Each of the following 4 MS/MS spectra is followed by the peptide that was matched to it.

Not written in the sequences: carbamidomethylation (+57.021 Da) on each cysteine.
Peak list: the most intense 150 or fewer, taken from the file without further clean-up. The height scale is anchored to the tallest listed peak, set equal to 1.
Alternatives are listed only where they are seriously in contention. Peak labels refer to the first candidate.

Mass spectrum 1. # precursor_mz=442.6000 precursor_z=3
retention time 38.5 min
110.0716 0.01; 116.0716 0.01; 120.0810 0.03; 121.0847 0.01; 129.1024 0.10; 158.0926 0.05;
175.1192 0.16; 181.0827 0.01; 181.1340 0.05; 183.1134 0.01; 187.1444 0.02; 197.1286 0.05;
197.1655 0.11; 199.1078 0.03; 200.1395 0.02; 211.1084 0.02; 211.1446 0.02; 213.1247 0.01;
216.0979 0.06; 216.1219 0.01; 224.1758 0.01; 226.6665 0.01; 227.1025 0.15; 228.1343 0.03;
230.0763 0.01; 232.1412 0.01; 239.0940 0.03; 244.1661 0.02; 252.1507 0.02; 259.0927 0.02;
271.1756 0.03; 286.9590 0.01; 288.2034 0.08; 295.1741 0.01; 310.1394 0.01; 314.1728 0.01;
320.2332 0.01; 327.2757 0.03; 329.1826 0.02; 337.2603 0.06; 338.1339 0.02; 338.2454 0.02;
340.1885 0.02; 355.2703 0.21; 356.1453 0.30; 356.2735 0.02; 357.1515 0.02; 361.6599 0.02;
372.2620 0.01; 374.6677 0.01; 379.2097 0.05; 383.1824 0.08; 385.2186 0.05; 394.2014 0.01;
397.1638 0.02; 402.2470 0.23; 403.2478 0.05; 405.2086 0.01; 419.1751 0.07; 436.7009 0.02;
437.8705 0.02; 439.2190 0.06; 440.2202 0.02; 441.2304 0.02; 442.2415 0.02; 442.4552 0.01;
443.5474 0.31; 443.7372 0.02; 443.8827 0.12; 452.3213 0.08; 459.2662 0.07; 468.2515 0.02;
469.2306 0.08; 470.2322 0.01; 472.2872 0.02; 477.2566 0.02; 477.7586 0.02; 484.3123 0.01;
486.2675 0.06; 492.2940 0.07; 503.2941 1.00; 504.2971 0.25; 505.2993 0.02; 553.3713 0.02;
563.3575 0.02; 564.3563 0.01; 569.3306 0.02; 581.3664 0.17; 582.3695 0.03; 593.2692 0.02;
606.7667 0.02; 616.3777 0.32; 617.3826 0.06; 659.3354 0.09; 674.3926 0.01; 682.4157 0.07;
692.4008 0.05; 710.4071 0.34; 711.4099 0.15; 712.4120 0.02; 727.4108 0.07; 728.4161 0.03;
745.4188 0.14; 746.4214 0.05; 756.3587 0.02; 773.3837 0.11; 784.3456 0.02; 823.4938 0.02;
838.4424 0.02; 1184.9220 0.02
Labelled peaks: 175.1192 y1+ +R, 288.2034 y2+ +L, 402.2470 y3+ +N, 503.2941 y4+ +T, 252.1507 y4++, 616.3777 y5+ +I, 745.4188 y6+ +E, 355.2703 b3+ +KIL, 452.3213 b4+ +P, 226.6665 b4++, 581.3664 b5+ +E, 710.4071 b6+ +E, 823.4938 b7+ +I, 158.0926 y1-NH3+, 271.1756 y2-NH3+, 385.2186 y3-NH3+, 727.4108 y6-H2O+, 477.2566 y8-H2O++, 224.1758 b2-H2O+, 337.2603 b3-H2O+, 338.2454 b3-NH3+, 563.3575 b5-H2O+, 692.4008 b6-H2O+, 327.2757 a3+, 553.3713 a5+, 682.4157 a6+, 199.1078 internal-PE-CO, 200.1395 internal-NL-CO, 211.1446 internal-LP, 216.0979 internal-TN, 227.1025 internal-PE, 228.1343 internal-NL, 259.0927 internal-EE, 329.1826 internal-ITN, 338.1339 internal-PEE-H2O, 340.1885 internal-LPE, 356.1453 internal-PEE, 469.2306 internal-LPEE, 356.2735 b3+ M+1, 357.1515 internal-PEE M+1, 403.2478 y3+ M+1, 470.2322 internal-LPEE M+1, 477.7586 y8-H2O++ M+1, 504.2971 y4+ M+1, 505.2993 y4+ M+2, 564.3563 b5-H2O+ M+1, 582.3695 b5+ M+1, 617.3826 y5+ M+1, 711.4099 b6+ M+1, 712.4120 b6+ M+2, 728.4161 y6-H2O+ M+1, 746.4214 y6+ M+1
Candidate peptides:
- KILPEEITNLR (99%)
Monoisotopic mass: 1324.7715 Da | Explained intensity: 70% | Taxon: Homo sapiens | Observed mass: 1324.778 Da | Order not shown by the fragments: K1-L3

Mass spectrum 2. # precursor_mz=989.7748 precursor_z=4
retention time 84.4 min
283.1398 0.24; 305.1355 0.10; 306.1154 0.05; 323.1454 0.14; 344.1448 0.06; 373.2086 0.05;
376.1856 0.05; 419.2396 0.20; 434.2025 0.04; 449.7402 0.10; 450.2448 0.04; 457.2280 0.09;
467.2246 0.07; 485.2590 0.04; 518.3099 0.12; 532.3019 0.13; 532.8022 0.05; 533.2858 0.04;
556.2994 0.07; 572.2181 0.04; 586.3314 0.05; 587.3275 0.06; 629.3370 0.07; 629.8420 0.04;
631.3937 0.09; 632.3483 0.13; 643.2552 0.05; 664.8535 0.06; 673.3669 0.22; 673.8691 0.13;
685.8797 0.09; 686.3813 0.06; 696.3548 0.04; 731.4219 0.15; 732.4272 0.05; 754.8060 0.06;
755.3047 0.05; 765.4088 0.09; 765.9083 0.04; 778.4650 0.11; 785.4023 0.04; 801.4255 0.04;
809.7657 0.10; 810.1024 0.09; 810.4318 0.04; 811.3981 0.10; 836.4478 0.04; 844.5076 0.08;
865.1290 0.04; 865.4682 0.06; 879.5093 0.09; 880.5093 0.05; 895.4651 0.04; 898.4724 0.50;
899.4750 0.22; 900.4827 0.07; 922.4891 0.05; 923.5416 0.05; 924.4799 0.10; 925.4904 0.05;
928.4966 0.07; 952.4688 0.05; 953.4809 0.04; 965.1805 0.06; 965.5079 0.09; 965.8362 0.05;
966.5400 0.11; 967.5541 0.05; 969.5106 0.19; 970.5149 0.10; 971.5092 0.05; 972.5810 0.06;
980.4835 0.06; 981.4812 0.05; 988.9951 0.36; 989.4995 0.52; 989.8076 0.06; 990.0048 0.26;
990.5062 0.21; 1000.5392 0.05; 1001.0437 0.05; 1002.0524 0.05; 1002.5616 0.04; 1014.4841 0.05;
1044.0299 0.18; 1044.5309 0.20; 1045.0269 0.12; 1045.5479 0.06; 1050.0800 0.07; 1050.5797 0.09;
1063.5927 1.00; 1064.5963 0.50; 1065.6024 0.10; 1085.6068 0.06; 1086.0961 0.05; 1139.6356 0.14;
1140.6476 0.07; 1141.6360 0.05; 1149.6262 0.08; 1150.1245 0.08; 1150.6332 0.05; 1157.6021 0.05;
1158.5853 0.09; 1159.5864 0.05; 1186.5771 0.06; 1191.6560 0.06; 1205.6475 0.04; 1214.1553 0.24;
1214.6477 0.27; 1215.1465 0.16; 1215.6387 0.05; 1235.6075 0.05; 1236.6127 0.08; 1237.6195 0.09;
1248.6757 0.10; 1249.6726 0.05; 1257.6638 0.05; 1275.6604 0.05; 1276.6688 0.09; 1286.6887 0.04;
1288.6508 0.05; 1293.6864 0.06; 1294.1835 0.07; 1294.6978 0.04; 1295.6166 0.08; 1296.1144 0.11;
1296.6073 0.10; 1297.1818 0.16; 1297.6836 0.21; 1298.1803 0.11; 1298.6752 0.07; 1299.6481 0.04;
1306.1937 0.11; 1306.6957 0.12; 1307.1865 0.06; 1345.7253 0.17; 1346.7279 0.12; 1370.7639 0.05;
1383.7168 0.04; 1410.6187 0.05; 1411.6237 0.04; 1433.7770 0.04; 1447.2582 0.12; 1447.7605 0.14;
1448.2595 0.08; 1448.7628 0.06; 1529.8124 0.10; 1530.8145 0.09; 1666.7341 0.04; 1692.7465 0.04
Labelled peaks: 419.2396 y3+ +PFR, 518.3099 y4+ +V, 631.3937 y5+ +I, 778.4650 y6+ +F, 879.5093 y7+ +T, 966.5400 y8+ +S, 1063.5927 y9+ +P, 532.3019 y9++, 1191.6560 y10+ +Q, 1248.6757 y11+ +G, 1345.7253 y12+ +P, 673.3669 y12++, 1529.8124 y14+ +PS, 765.4088 y14++, 1293.6864 y23++, 323.1454 b3+ +HGQ, 533.2858 b5+ +PL, 632.3483 b6+ +V, 731.4219 b7+ +V, 844.5076 b8+ +L, 1257.6638 b12+, 629.3370 b12++, 1370.7639 b13+ +I, 685.8797 b13++, 1000.5392 b18++, 1050.0800 b19++ +V, 1085.6068 b20++ +A, 1149.6262 b21++ +Q, 1214.1553 b22++ +E, 809.7657 b22+++, 1306.1937 b24++ +PS, 922.4891 b26+++ +PG, 1447.2582 b27++ +Q, 965.1805 b27+++, 587.3275 y10-H2O++, 664.8535 y12-NH3++, 305.1355 b3-H2O+, 306.1154 b3-NH3+, 1205.6475 b22-NH3++, 1297.1818 b24-H2O++, 283.1398 internal-GQP, 467.2246 internal-PSPGQ, 532.8022 y9++ M+1, 629.8420 b12++ M+1, 673.8691 y12++ M+1, 686.3813 b13++ M+1, 732.4272 b7+ M+1, 765.9083 y14++ M+1, 810.1024 b22+++ M+1, 810.4318 b22+++ M+2, 880.5093 y7+ M+1, 965.5079 b27+++ M+1, 965.8362 b27+++ M+2, 1001.0437 b18++ M+1, 1050.5797 b19++ M+1, 1064.5963 y9+ M+1, 1065.6024 y9+ M+2, 1150.1245 b21++ M+1, 1150.6332 b21++ M+2, 1214.6477 b22++ M+1, 1215.1465 b22++ M+2, 1215.6387 b22++ M+3, 1249.6726 y11+ M+1, 1294.1835 y23++ M+1, 1297.6836 b24-H2O++ M+1, 1298.1803 b24-H2O++ M+2, 1298.6752 b24-H2O++ M+3, 1306.6957 b24++ M+1, 1307.1865 b24++ M+2, 1346.7279 y12+ M+1, 1447.7605 b27++ M+1, 1448.2595 b27++ M+2, 1448.7628 b27++ M+3, 1530.8145 y14+ M+1
Candidate peptides:
- HGQPLVVLQGNNIILEHHVAQEPSPGQPSTFIVPFR (99%)
Monoisotopic mass: 3955.0857 Da | Explained intensity: 56% | Taxon: Homo sapiens | Observed mass: 3955.070 Da | Order not shown by the fragments: H1-Q3, P4-L5, Q9-N12, I14-H18, P23-S24, P34-R36

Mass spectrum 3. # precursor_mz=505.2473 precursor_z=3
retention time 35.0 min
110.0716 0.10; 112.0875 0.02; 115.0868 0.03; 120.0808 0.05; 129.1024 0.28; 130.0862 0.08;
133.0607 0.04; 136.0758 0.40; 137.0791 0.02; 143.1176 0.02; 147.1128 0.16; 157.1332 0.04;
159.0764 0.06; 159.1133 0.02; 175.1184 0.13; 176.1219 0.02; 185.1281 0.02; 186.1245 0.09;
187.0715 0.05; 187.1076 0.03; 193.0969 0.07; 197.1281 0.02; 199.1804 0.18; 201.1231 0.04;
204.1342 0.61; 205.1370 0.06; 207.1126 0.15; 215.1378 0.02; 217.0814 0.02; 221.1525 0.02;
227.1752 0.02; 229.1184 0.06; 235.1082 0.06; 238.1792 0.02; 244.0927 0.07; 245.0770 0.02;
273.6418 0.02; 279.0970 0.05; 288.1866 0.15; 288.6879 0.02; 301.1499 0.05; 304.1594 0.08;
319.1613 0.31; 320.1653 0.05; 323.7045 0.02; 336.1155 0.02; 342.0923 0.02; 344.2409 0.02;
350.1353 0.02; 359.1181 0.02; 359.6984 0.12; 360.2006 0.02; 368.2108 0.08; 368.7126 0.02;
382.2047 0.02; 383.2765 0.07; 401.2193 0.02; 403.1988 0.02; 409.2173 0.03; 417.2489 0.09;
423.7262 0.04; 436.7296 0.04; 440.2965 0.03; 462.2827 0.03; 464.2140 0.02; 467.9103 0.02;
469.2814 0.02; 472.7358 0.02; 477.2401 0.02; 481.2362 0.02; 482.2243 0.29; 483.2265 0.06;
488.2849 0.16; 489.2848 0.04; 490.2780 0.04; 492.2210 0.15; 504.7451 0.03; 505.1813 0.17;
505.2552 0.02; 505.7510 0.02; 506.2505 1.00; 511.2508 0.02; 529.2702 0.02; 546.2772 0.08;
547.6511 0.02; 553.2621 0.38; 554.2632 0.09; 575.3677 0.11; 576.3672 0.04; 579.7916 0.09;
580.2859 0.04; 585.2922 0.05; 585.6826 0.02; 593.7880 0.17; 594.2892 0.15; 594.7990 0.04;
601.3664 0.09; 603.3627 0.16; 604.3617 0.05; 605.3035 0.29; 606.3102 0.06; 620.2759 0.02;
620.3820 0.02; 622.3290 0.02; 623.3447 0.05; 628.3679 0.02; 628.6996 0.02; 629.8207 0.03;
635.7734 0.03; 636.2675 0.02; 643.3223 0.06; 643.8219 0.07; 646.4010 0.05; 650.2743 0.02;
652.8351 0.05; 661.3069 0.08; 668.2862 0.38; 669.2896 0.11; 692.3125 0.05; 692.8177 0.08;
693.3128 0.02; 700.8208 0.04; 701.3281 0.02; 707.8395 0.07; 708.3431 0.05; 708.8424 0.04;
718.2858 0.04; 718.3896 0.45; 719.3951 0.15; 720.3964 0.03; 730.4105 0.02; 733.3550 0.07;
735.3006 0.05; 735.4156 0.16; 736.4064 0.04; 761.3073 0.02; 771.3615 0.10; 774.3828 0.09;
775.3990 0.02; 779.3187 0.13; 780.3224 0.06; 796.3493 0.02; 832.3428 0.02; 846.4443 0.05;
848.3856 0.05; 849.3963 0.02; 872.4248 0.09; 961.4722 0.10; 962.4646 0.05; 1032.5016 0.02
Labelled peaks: 147.1128 y1+ +K, 204.1342 y2+ +G, 319.1613 y3+ +D, 482.2243 y4+ +Y, 553.2621 y5+ +A, 668.2862 y6+ +D, 796.3493 y7+ +Q, 700.8208 y12++, 227.1752 b2+ +LL, 383.2765 b3+ +R, 440.2965 b4+ +G, 603.3627 b5+ +Y, 718.3896 b6+ +D, 359.6984 b6++, 846.4443 b7+ +Q, 423.7262 b7++, 961.4722 b8+ +D, 481.2362 b8++, 1032.5016 b9+ +A, 129.1024 y1-H2O+, 130.0862 y1-NH3+, 186.1245 y2-H2O+, 187.1076 y2-NH3+, 301.1499 y3-H2O+, 464.2140 y4-H2O+, 650.2743 y6-H2O+, 779.3187 y7-NH3+, 635.7734 y11-NH3++, 692.3125 y12-NH3++, 199.1804 a2+, 575.3677 a5+, 159.0764 internal-DA-CO, 187.0715 internal-DA, 207.1126 internal-AY-CO, 235.1082 internal-AY, 244.0927 internal-DQ, 279.0970 internal-YD, 350.1353 internal-DAY, 359.1181 internal-DQD, 490.2780 internal-LRGY, 492.2210 internal-RGYD, 112.0875 immonium R-NH3, 136.0758 immonium Y, 137.0791 immonium Y M+1, 205.1370 y2+ M+1, 320.1653 y3+ M+1, 360.2006 b6++ M+1, 483.2265 y4+ M+1, 554.2632 y5+ M+1, 576.3672 a5+ M+1, 604.3617 b5+ M+1, 669.2896 y6+ M+1, 692.8177 y12-NH3++ M+1, 701.3281 y12++ M+1, 719.3951 b6+ M+1, 720.3964 b6+ M+2, 780.3224 y7-NH3+ M+1
Candidate peptides:
- LLRGYDQDAYDGK (99%)
Monoisotopic mass: 1512.7209 Da | Explained intensity: 53% | Observed mass: 1512.720 Da | Order not shown by the fragments: none

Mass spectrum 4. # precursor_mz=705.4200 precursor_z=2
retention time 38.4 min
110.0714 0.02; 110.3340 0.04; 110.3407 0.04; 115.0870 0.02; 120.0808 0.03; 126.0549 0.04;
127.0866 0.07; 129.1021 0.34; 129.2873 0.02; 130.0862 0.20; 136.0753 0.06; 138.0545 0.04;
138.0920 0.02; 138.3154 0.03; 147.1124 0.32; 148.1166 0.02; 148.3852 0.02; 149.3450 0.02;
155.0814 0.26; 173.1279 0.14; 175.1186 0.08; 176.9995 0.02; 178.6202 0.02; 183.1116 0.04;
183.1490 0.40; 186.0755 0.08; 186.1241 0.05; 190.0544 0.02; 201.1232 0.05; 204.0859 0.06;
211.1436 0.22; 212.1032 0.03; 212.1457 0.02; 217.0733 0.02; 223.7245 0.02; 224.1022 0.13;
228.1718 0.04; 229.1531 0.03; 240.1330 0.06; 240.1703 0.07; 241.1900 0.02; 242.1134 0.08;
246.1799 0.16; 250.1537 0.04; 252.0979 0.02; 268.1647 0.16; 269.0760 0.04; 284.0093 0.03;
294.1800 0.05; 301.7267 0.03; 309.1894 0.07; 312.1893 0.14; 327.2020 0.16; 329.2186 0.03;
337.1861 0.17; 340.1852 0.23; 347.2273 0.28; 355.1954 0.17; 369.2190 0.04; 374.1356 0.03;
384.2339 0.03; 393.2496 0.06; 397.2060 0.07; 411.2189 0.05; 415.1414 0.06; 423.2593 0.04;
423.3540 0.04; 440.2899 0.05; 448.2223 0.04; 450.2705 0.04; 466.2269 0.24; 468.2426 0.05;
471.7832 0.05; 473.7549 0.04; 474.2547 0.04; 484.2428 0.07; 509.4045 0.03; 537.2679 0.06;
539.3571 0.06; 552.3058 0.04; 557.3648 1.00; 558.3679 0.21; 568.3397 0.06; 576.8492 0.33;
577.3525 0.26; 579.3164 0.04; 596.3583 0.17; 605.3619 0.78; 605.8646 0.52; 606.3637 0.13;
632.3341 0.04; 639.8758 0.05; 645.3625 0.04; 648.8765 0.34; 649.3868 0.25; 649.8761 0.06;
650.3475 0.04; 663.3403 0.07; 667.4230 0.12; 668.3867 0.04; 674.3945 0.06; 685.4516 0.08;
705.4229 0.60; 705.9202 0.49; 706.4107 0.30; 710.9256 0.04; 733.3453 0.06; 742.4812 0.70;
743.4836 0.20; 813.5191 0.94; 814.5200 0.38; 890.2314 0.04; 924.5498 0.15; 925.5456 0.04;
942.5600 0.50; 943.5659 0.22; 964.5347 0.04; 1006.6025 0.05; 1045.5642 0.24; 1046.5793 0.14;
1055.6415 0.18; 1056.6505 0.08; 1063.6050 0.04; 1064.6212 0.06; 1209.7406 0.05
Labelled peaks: 147.1124 y1+ +K, 246.1799 y2+ +V, 347.2273 y3+ +T, 557.3648 y5+ +PI, 685.4516 y6+ +K, 742.4812 y7+ +G, 813.5191 y8+ +A, 942.5600 y9+ +E, 471.7832 y9++, 1055.6415 y10+ +L, 576.8492 y11++ +P, 605.3619 y12++ +G, 648.8765 y13++ +S, 201.1232 b2+ +LS, 355.1954 b4+ +GP, 1063.6050 b11+, 129.1021 y1-H2O+, 130.0862 y1-NH3+, 228.1718 y2-H2O+, 229.1531 y2-NH3+, 329.2186 y3-H2O+, 539.3571 y5-H2O+, 924.5498 y9-H2O+, 568.3397 y11-NH3++, 596.3583 y12-H2O++, 639.8758 y13-H2O++, 183.1116 b2-H2O+, 240.1330 b3-H2O+, 337.1861 b4-H2O+, 450.2705 b5-H2O+, 579.3164 b6-H2O+, 650.3475 b7-H2O+, 173.1279 a2+, 327.2020 a4+, 705.4229 p++, 127.0866 internal-GP-CO, 155.0814 internal-GP, 183.1490 internal-PL-CO, 186.1241 internal-GK, 211.1436 internal-PL, 224.1022 internal-SGP-H2O, 242.1134 internal-SGP, 268.1647 internal-GPL, 294.1800 internal-PIT-H2O, 312.1893 internal-PIT, 340.1852 internal-PLE, 397.2060 internal-GPLE, 468.2426 internal-PLEAG, 148.1166 y1+ M+1, 212.1457 internal-PL M+1, 558.3679 y5+ M+1, 577.3525 y11++ M+1, 605.8646 y12++ M+1, 606.3637 y12++ M+2, 705.9202 p++ M+1, 743.4836 y7+ M+1, 814.5200 y8+ M+1, 925.5456 y9-H2O+ M+1, 943.5659 y9+ M+1, 1056.6505 y10+ M+1
Candidate peptides:
- LSGPLEAGKPITVK (99%)
Monoisotopic mass: 1408.8290 Da | Explained intensity: 77% | Taxon: Homo sapiens | Observed mass: 1408.825 Da | Order not shown by the fragments: P10-I11

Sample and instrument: The sample derives from Homo sapiens. Fragment ions were generated by HCD.